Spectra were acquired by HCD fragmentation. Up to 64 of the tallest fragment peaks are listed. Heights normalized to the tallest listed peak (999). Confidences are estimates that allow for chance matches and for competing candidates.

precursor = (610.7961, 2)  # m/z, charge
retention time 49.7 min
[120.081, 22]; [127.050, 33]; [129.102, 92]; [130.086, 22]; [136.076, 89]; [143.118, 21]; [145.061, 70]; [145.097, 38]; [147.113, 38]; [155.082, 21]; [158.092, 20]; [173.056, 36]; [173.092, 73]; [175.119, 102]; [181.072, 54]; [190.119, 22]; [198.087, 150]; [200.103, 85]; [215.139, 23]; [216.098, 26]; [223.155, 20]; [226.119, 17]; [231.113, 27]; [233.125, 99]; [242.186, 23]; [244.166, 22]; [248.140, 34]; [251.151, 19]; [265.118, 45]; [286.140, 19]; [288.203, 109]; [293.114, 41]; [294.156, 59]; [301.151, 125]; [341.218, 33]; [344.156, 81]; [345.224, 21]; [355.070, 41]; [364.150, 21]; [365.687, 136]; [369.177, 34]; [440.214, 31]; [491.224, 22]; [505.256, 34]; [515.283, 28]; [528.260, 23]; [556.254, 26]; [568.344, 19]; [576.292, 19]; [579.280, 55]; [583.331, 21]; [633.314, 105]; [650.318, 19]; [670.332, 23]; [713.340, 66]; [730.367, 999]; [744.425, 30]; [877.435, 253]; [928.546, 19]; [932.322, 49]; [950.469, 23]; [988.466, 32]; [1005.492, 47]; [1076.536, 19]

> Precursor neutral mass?
Subtract 1.00728 from the m/z and multiply the result by 2: 1219.578 Da.

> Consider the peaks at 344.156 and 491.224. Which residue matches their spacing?
Difference 147.068, in line with phenylalanine (F) (residue mass 147.068).

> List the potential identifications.
[+43.0058]-TAQFPGAC[+57.0215]GLR, 0.99

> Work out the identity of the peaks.
120.081	F immonium
145.061	b1
155.082	int. PG
158.092	y1-NH3
175.119	y1
198.087	b2-H2O
200.103	int. AQ
216.098	b2
226.119	int. PGA
288.203	y2
344.156	b3
345.224	y3
365.687	y7^2+
491.224	b4
505.256	y4
556.254	int. PGAC[+57.0215]GL
576.292	y5
633.314	y6
713.340	y7-NH3
730.367	y7
877.435	y8
988.466	y9-NH3
1005.492	y9
1076.536	y10

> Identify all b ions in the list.
b1, b2, b3 and b4.

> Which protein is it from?
TAR DNA-binding protein 43 (TARDBP, Q13148), residues 32 to 42.

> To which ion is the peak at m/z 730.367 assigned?
The signal at m/z 730.367 corresponds to y7, namely the last 7 residues (PGACGLR), charge 1+.